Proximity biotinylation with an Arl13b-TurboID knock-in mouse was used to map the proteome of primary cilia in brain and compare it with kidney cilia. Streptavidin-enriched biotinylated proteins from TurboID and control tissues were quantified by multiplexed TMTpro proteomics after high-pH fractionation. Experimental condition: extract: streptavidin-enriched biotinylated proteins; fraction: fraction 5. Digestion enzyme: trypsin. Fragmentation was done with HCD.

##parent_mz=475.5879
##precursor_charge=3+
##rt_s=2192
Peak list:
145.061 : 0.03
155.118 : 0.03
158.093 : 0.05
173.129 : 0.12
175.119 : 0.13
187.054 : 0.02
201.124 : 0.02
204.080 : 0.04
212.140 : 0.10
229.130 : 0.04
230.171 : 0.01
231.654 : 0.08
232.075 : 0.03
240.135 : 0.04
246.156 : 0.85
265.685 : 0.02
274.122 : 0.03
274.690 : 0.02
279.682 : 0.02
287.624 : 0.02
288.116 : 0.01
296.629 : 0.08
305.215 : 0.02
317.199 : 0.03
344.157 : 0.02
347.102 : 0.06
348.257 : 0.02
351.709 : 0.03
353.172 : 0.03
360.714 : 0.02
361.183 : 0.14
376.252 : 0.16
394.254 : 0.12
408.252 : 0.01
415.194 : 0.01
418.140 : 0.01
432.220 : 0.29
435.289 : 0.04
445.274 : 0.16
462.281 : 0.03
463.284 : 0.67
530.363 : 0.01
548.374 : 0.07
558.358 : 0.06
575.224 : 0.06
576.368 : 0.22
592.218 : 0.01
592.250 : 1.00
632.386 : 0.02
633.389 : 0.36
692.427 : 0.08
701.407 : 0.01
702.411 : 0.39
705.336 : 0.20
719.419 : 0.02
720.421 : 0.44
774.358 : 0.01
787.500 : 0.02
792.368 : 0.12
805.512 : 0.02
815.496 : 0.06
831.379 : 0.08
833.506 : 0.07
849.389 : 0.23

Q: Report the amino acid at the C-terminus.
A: Arginine, i.e. R.

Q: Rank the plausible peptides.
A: (+304.21)-ASIGSLC(+57.02)ADAR
P(correct): 99%

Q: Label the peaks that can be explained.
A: 175.12 -> y1 | 246.16 -> y2 | 361.18 -> y3 | 432.22 -> y4 | 592.25 -> y5 | 296.63 -> y5^2+ | 705.34 -> y6 | 353.17 -> y6^2+ | 792.37 -> y7 | 849.39 -> y8 | 376.25 -> b1 | 463.28 -> b2 | 576.37 -> b3 | 633.39 -> b4 | 720.42 -> b5 | 833.51 -> b6 | 158.09 -> y1-NH3 | 229.13 -> y2-NH3 | 344.16 -> y3-NH3 | 415.19 -> y4-NH3 | 575.22 -> y5-NH3 | 287.62 -> y5-H2O^2+ | 288.12 -> y5-NH3^2+ | 774.36 -> y7-H2O | 831.38 -> y8-H2O | 445.27 -> b2-H2O | 558.36 -> b3-H2O | 702.41 -> b5-H2O | 815.50 -> b6-H2O | 348.26 -> a1 | 435.29 -> a2 | 548.37 -> a3 | 692.43 -> a5 | 805.51 -> a6 | 145.06 -> internal-GS | 173.13 -> internal-SI-CO | 201.12 -> internal-SI | 204.08 -> internal-C(+57.02)A-CO | 232.08 -> internal-C(+57.02)A | 274.12 -> internal-LC(+57.02) | 347.10 -> internal-C(+57.02)AD | 418.14 -> internal-C(+57.02)ADA | 305.22 -> tag ion

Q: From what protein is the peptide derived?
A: Myelin proteolipid protein (Plp1, P60202), residues 195 to 205.

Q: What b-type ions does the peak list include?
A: b1, b2, b3, b4, b5 and b6.

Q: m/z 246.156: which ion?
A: Assignment for m/z 246.156: y2, i.e. the last 2 residues (AR), charge 1+.